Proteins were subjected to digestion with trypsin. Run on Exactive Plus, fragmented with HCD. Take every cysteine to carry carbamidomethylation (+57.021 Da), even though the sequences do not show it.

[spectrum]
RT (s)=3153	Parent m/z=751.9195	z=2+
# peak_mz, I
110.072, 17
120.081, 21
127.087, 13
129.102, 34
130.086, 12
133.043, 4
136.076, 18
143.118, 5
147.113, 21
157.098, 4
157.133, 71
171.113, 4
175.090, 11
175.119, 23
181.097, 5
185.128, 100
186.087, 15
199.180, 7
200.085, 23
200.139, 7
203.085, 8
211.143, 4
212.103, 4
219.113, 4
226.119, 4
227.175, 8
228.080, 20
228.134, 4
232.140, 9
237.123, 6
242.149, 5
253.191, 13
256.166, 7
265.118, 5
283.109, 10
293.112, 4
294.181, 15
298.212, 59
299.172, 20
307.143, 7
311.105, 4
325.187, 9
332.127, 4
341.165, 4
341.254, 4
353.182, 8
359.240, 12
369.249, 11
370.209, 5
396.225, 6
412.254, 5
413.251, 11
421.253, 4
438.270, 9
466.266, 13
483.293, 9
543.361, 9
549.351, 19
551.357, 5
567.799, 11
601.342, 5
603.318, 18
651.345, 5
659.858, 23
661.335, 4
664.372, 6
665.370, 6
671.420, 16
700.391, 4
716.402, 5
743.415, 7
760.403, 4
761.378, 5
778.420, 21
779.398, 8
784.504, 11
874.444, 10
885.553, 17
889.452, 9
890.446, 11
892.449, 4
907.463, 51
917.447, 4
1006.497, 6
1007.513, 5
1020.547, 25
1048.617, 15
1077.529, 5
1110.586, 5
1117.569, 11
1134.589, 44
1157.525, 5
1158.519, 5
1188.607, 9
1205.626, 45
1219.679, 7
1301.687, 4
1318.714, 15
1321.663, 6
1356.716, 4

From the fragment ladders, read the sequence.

From precursor m/z 751.9195 and charge 2+, the neutral mass comes to 1501.824 Da.

The y ions, taken from the C-terminus, build up from water plus a proton (19.018):
y1 147.113: +128.095 = K
y2 294.181: +147.068 = F
y4 549.351: +255.170 = a gap that could be R + V
y5 664.372: +115.021 = D
y6 778.420: +114.048 = N
y7 907.463: +129.043 = E
y8 1020.547: +113.084 = L/I
y9 1134.589: +114.042 = N
y10 1205.626: +71.037 = A
y11 1318.714: +113.088 = L/I
Whole peptide (MH+) minus the last y ion: 184.12 = a gap that could be A + L/I

b ions, from the N-terminus, starting at a proton (1.007):
b2 185.128: +184.121 = a gap that could be A + L/I
b3 298.212: +113.084 = L/I
b4 369.249: +71.037 = A
b5 483.293: +114.044 = N
b(n) 1110.586: +627.293 = an unread stretch
b(n) 1356.716: +246.130 = a gap that could be F + V
Taking water and the last b ion from MH+ leaves 128.11 = K

Across the two ladders, b 1110.586 to the complement of y 549.351: 156.10 = R
Across the two ladders, b 1110.586 to the complement of y 294.181: 99.07 = V

These steps get as far as [gap 184.121]LANLENDRVFK, leaving the gaps open. Any L could be I.

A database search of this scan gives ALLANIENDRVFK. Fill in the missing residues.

184.121 = AL (calculated 184.121)
Whole peptide: calculated 1501.825 Da, measured 1501.824.

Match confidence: 99%
Labelled peaks: y1 (147.113), y2 (294.181), y4 (549.351), y5 (664.372), y6 (778.420), y7 (907.463), y8 (1020.547), y9 (1134.589), y9²⁺ (567.799), y10 (1205.626), y10²⁺ (603.318), y11 (1318.714), y11²⁺ (659.858), y12²⁺ (716.402), b2 (185.128), b3 (298.212), b4 (369.249), b5 (483.293), b10 (1110.586), b12 (1356.716), y1-H2O (129.102), y1-NH3 (130.086), y6-H2O (760.403), y7-H2O (889.452), y9-NH3 (1117.569), y10-NH3 (1188.607), y11-NH3 (1301.687), y11-NH3²⁺ (651.345), b5-NH3 (466.266), a2 (157.133), a4 (341.254), int(AN) (186.087), int(LL-CO) (199.180), int(NI-CO) (200.139), int(LL) (227.175), int(NI) (228.134), int(LAN) (299.172), int(LLAN) (412.254), imm. F (120.081)